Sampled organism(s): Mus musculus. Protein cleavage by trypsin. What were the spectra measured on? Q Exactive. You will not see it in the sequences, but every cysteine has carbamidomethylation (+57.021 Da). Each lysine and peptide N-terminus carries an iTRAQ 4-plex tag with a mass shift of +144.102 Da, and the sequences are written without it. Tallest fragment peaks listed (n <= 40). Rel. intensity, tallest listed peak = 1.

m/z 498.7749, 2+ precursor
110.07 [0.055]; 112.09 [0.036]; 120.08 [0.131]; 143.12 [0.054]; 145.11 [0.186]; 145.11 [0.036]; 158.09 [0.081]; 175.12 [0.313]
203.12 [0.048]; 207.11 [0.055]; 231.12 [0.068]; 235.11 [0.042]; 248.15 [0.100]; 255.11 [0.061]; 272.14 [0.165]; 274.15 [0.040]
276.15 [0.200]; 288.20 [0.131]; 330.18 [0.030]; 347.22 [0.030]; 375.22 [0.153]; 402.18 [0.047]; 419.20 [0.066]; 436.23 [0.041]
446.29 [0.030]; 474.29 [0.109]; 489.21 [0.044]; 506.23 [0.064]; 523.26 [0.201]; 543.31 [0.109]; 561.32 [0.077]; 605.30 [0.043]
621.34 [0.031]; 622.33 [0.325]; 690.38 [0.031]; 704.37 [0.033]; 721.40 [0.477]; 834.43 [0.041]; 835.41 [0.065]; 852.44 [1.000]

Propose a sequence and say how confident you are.
1. MVVSFNR | 99%

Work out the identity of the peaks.
112.09  immonium R-NH3
120.08  immonium F
145.11  whole tag
158.09  y1-NH3
175.12  y1
207.11  internal SF-CO
235.11  internal SF
248.15  a1
272.14  y2-NH3
276.15  b1
347.22  a2
375.22  b2
419.20  y3-NH3
436.23  y3
446.29  a3
474.29  b3
506.23  y4-NH3
523.26  y4
543.31  b4-H2O
561.32  b4
605.30  y5-NH3
622.33  y5
690.38  b5-H2O
704.37  y6-NH3
721.40  y6

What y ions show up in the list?
y1, y3, y4, y5 and y6.

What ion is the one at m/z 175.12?
That peak, m/z 175.12, is y1: the last residue (R), charge 1+.

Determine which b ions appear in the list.
b1, b2, b3 and b4.

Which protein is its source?
Ras GTPase-activating-like protein IQGAP1 (Iqgap1, Q9JKF1), residues 1054 to 1060 (other genes whose proteins hold it: 1).